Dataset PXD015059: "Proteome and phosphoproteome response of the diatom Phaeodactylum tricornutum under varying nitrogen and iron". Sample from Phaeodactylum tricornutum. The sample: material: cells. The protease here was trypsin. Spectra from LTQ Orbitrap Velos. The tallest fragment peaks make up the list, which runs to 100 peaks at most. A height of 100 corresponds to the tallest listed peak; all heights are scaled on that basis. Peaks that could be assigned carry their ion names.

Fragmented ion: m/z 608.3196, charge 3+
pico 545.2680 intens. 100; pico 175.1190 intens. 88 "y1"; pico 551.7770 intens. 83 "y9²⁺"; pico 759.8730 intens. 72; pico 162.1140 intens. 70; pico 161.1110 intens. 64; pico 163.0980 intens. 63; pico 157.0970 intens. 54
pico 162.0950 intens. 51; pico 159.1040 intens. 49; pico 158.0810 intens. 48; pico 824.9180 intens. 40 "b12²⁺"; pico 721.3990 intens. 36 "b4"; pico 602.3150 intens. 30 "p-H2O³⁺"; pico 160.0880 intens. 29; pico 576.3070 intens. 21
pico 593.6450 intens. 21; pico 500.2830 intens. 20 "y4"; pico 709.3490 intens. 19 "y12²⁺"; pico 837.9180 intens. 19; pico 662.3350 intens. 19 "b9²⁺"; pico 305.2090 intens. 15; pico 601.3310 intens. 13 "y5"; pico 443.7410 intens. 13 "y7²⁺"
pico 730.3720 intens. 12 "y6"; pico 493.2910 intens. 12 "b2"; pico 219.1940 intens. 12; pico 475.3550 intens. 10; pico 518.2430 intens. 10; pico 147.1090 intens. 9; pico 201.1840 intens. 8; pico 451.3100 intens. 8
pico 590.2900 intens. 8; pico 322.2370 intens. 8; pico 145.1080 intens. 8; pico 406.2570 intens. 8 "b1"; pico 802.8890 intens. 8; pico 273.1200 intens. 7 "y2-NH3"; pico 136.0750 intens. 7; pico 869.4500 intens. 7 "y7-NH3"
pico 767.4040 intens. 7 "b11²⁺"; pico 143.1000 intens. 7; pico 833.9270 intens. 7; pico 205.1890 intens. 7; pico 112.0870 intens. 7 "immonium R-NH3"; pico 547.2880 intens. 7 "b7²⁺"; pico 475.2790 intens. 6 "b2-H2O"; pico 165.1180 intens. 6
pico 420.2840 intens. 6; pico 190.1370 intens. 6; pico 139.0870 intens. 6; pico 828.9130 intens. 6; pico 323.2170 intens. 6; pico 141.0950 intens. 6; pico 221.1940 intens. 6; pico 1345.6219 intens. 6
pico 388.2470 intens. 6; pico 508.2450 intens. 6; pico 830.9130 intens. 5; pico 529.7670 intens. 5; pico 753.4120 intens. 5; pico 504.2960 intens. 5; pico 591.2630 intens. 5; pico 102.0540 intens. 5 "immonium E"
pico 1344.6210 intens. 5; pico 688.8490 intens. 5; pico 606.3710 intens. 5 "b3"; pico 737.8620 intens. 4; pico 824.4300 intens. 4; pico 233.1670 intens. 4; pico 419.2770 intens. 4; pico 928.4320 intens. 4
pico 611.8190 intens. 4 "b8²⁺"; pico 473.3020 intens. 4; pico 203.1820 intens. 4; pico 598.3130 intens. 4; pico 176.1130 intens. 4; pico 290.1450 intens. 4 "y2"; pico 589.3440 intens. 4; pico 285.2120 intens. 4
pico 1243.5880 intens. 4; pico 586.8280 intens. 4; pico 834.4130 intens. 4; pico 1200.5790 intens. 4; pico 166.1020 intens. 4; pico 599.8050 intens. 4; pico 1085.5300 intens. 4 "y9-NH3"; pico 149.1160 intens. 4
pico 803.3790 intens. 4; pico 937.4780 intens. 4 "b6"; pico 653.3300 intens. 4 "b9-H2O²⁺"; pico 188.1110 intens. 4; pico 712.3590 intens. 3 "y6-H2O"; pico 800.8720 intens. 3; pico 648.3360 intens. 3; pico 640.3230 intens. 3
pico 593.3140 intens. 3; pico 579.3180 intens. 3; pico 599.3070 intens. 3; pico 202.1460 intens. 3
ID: (+304.21)-TSIDSERETPIDR [99%]
Mods: an iTRAQ 8-plex tag on the N-terminus | Calculated mass: 1821.9375 Da | Share of listed intensity explained: 32% | Cleavages seen: 10 of 12 | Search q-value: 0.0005 | From protein: PDZ domain-containing protein (PHATRDRAFT_39961, B7GA35) | Residues: 51-63 | Species: Phaeodactylum tricornutum | Measured neutral mass: 1821.937 Da